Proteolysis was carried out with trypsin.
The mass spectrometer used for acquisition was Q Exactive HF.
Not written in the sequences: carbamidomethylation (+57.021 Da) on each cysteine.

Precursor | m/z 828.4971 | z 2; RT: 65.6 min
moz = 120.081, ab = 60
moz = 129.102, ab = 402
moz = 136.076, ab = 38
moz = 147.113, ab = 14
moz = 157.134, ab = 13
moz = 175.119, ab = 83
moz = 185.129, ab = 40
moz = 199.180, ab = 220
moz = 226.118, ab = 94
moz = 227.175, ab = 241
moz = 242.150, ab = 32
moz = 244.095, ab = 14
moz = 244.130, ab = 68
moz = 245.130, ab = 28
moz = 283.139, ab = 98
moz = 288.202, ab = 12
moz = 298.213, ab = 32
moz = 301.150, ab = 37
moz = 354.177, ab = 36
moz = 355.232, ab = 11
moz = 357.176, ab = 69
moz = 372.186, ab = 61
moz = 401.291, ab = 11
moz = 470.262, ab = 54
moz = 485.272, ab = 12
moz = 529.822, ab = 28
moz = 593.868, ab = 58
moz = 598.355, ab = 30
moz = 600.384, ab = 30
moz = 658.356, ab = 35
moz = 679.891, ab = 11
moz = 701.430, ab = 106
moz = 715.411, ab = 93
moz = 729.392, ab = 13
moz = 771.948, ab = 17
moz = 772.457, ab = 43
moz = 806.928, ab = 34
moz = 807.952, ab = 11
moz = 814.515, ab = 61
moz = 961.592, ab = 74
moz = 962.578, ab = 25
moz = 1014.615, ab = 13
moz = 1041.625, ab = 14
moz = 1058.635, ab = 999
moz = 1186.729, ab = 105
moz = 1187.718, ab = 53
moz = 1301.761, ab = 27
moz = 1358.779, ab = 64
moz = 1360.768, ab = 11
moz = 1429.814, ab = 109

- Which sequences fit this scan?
  ILAGDKPFITAQILR
Conf.: 99%
Competing matches: none in contention

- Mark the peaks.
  [(175.119, "y_1"), (288.202, "y_2"), (401.291, "y_3"), (600.384, "y_5"), (701.430, "y_6"), (814.515, "y_7"), (1058.635, "y_9"), (529.822, "y_9++"), (1186.729, "y_10"), (593.868, "y_10++"), (1301.761, "y_11"), (1358.779, "y_12"), (679.891, "y_12++"), (1429.814, "y_13"), (715.411, "y_13++"), (771.948, "y_14++"), (227.175, "b_2"), (298.213, "b_3"), (355.232, "b_4"), (470.262, "b_5"), (598.355, "b_6"), (199.180, "a_2"), (157.134, "int(LA-CO)"), (185.129, "int(LA)"), (242.150, "int(QI)"), (244.095, "int(AGD)"), (244.130, "int(DK)"), (245.130, "int(PF)"), (301.150, "int(GDK)"), (357.176, "int(LAGD)"), (372.186, "int(AGDK)"), (658.356, "int(PFITAQ)"), (120.081, "imm F")]

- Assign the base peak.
  You are looking at y_9 at m/z 1058.635, which corresponds to the last 9 residues (PFITAQILR), charge 1+.